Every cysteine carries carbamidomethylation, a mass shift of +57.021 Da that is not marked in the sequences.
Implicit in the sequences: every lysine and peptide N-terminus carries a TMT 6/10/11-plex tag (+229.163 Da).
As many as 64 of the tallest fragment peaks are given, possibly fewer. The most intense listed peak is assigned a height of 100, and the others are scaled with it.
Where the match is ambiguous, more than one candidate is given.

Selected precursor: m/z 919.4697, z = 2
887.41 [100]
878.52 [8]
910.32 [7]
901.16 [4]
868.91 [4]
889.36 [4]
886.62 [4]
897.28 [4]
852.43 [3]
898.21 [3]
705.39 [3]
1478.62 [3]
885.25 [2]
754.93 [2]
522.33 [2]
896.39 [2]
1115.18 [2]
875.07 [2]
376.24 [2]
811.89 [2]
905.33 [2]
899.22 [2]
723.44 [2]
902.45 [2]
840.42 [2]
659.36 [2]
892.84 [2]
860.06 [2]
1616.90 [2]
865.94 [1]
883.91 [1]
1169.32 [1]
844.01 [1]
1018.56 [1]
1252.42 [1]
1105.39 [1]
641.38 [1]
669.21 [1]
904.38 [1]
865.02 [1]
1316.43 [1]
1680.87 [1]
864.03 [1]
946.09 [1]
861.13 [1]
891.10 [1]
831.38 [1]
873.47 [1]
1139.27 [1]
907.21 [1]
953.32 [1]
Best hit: YEFSETESM(+15.99)LK
Conf.: 0.70
Annotated peaks:
910.32 → precursor-H2O++
852.43 → y5+
705.39 → y4-H2O+
885.25 → b5+
522.33 → b2+

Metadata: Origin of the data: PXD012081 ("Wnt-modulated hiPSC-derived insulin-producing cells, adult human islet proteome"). Source species: Homo sapiens. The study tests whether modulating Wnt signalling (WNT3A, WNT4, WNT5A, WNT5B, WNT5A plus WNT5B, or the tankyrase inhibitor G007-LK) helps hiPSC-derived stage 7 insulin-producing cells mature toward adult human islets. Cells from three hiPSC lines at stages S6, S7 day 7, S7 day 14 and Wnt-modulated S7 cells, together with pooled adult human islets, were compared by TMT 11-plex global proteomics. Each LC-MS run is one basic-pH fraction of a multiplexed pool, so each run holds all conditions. Experimental condition: run type: fraction series; material: hiPSC-derived pancreatic endocrine cells and adult pancreatic islets (mixed in TMT pool); extract: basic pH reversed-phase peptide fraction. Proteins were digested with trypsin. Which instrument and fragmentation? Orbitrap Fusion and CID. Fragments were measured at unit resolution, so match them within 0.5 m/z.